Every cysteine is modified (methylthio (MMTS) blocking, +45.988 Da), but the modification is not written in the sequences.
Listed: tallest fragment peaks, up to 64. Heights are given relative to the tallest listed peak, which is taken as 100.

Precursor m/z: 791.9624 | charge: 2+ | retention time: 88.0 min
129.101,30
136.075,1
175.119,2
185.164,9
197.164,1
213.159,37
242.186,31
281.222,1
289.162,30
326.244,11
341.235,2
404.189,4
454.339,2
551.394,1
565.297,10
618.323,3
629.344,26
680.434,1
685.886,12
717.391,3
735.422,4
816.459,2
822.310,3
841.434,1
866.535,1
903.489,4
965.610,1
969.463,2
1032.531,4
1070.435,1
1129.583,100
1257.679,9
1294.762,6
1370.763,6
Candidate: IVIKPESVVTLN(+0.98)NR, secure, 99%
Mods: deamidation on N12; Formula: C70H123N19O22; Precursor error: +0.8 ppm; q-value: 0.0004; Protein's organism: Heligmosomoides polygyrus; Measured neutral mass: 1581.910 Da; Stretches of unproven order: T10-L11
Peak identities:
m/z 175.119: y1
m/z 185.164: a2
m/z 213.159: b2
m/z 242.186: int. IK
m/z 289.162: y2
m/z 326.244: b3
m/z 404.189: y3
m/z 454.339: b4
m/z 551.394: b5
m/z 565.297: y10 2+
m/z 618.323: y5
m/z 629.344: y11 2+
m/z 680.434: b6
m/z 685.886: y12 2+
m/z 717.391: y6
m/z 735.422: y13 2+
m/z 816.459: y7
m/z 866.535: b8
m/z 903.489: y8
m/z 965.610: b9
m/z 1032.531: y9
m/z 1129.583: y10
m/z 1257.679: y11
m/z 1294.762: b12
m/z 1370.763: y12

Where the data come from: organism=Heligmosomoides polygyrus bakeri. Recorded for this sample: material: excretory-secretory products; time: L4 stage (6 days post infection). Digestion was done with trypsin. Analysis was carried out on LTQ Orbitrap Elite.